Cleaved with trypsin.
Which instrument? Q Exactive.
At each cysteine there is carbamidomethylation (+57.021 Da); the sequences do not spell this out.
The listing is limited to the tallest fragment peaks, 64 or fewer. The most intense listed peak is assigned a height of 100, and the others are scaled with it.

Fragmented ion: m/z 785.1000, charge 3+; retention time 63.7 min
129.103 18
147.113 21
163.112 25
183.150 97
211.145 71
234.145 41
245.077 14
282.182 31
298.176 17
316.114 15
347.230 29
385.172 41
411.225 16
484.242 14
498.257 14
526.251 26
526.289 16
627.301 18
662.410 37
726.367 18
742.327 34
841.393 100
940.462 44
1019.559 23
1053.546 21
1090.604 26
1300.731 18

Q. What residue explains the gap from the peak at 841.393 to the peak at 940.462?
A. The gap amounts to 99.069; the matching residue is valine (V) at residue mass 99.068.

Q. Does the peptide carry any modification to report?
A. No, there is none to report.

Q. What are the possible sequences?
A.
1. VPTADLEDVLPLAEDITTILSK, 99%

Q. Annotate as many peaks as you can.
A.
y1-H2O: 129.103
y1: 147.113
internal-LP-CO: 183.150
internal-LP: 211.145
y2: 234.145
internal-ED: 245.077
internal-PLA: 282.182
b3: 298.176
internal-AED: 316.114
y3: 347.230
internal-PTAD: 385.172
internal-PLAE: 411.225
b5: 484.242
internal-PTADL: 498.257
internal-PLAED: 526.251
internal-PTADLE: 627.301
y6: 662.410
b7: 726.367
b8: 841.393
b9: 940.462
y9: 1019.559
b10: 1053.546
y10: 1090.604
y12: 1300.731

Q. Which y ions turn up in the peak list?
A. y1, y2, y3, y6, y9, y10 and y12.